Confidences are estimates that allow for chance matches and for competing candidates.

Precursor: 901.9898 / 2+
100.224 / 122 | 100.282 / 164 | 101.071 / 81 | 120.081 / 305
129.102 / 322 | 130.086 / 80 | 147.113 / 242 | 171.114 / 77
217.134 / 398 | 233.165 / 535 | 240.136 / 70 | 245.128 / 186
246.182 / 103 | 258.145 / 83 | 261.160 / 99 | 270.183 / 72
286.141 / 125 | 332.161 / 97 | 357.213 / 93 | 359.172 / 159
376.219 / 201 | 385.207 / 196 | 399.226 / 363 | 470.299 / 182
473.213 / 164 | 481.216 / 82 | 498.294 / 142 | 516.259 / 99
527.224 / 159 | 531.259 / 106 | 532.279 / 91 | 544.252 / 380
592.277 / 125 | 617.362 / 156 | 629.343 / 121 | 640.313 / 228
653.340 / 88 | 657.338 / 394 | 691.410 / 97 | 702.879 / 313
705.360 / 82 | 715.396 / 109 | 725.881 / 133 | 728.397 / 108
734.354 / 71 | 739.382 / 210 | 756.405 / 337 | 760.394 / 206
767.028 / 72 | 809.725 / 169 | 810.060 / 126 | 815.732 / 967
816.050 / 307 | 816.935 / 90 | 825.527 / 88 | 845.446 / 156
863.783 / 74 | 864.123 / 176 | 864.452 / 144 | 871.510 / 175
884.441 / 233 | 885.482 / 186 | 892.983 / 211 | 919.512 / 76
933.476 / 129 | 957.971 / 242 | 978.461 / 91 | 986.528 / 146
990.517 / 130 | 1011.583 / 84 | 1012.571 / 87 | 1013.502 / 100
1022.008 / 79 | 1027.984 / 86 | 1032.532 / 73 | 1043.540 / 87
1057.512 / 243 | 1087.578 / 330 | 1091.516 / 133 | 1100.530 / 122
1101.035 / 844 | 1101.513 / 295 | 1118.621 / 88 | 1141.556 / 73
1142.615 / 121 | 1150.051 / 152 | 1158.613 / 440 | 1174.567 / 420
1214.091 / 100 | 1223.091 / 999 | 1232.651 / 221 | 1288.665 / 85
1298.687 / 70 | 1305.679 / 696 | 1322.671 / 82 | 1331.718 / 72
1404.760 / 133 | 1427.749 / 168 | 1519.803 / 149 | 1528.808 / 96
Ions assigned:
147.113  y1+
376.219  y3+
715.396  y6+
871.510  y7+
986.528  y8+
1087.578  y9+
1158.613  y10+
1305.679  y11+
653.340  y11++
1404.760  y12+
702.879  y12++
1519.803  y13+
760.394  y13++
816.935  y14++
845.446  y15++
171.114  b2+
399.226  b4+
498.294  b5+
1427.749  b13+
1528.808  b14+
129.102  y1-H2O+
130.086  y1-NH3+
258.145  y2-NH3+
1288.665  y11-NH3+
756.405  b14-NH3++
470.299  a5+
892.983  prec-H2O++
286.141  GID internal
385.207  GIDV internal
101.071  imm Q
120.081  imm F
Top hit: LGIDVFATDRPLETQK, almost certain, 99%
Monoisotopic mass: 1801.9574 Da; Intensity explained: 33%; Bond coverage: 13 of 15; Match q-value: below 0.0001; Protein: Glycerophosphoryl diester phosphodiesterase (Celly_1462, F0RIF8); Precursor neutral mass: 1801.965 Da

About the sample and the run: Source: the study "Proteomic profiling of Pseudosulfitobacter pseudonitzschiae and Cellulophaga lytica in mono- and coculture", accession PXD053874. Species listed for the study: Cellulophaga lytica and Pseudosulfitobacter pseudonitzschiae. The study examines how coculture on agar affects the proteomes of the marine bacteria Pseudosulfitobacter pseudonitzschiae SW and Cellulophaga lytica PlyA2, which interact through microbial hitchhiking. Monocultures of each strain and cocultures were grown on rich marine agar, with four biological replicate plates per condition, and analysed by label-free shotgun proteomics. Conditions of this sample: material: cells from agar colonies; medium: RMAR agar (1.2% agar). The sample was digested using trypsin. Measured on Orbitrap Exploris 480 (HCD).